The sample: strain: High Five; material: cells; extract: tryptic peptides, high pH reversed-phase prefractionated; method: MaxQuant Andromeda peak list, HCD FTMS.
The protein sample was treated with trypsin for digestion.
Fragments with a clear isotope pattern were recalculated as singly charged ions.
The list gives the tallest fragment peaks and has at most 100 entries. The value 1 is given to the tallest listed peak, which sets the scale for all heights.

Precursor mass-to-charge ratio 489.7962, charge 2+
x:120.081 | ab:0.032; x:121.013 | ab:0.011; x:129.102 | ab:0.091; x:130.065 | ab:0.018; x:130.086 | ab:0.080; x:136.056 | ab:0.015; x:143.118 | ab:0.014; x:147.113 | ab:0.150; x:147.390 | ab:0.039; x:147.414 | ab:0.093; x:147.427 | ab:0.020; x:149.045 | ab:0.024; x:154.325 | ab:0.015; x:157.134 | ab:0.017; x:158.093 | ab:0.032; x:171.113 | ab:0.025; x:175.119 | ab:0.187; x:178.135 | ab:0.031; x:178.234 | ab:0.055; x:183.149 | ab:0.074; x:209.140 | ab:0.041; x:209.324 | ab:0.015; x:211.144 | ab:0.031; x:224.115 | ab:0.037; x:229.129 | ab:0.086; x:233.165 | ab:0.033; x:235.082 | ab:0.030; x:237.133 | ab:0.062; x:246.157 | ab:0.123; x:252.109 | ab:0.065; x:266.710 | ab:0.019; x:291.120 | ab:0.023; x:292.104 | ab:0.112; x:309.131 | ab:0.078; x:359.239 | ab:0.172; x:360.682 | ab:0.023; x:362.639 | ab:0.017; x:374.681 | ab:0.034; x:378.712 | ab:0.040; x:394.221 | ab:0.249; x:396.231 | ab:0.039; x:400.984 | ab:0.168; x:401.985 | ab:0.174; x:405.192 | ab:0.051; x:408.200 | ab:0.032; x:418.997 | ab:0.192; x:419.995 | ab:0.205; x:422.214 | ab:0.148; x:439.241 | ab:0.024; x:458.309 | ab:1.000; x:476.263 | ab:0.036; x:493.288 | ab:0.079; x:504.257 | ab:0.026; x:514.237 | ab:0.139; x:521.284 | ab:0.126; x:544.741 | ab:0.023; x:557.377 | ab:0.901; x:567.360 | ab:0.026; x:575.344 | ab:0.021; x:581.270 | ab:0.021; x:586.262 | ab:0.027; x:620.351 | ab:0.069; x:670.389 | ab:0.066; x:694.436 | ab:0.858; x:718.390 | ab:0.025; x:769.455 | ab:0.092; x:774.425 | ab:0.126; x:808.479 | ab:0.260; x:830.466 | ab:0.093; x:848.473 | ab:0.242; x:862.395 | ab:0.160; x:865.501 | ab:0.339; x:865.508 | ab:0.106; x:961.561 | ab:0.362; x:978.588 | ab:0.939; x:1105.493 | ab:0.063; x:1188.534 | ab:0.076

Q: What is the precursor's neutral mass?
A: A neutral mass of 977.578 Da follows from (m/z − 1.00728) × 2.

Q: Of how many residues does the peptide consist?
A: A total of 9 residues.

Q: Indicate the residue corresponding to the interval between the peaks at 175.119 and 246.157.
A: The spacing comes out at 71.038. That corresponds to alanine (A), residue mass 71.037.

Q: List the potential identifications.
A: LGNHVVIAR
Confidence in the match: 99%
Alternative assignments: none in contention

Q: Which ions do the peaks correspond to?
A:
y1 175.119
y2 246.157
y3 359.239
y4 458.309
y5 557.377
y6 694.436
y7 808.479
y8 865.501
b2 171.113
b4 422.214
b5 521.284
b6 620.351
y1-NH3 158.093
y2-NH3 229.129
y7-NH3(2+) 396.231
y8-NH3 848.473
b4-NH3 405.192
b5-NH3 504.257
a2 143.118
a4 394.221
a5 493.288
parent 978.588
HV-CO internal 209.140
NH-CO internal 224.115
HV internal 237.133
NH internal 252.109
GNH internal 309.131
GNHV internal 408.200

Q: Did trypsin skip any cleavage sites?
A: There are none.